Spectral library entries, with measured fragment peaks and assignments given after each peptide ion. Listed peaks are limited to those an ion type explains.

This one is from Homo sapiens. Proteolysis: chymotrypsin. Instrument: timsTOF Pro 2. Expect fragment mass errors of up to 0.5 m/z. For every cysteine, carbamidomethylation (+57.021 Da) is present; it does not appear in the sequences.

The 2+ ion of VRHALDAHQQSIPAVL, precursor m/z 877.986
> 399.29	100 <y4>
> 622.34	71 <b11^2>
> 678.88	42 <b12^2>
> 681.90	27 <y13^2>
> 692.40	28 <b6>
> 746.41	27 <b7-17>
> 747.41	16 <b7-17 M+1>
> 762.92	52 <b14^2>
> 763.42	75 <b7>
> 812.45	78 <b15^2>
> 869.47	53 <prec-18^2>
> 900.47	18 <b8>
Est. probability: 99%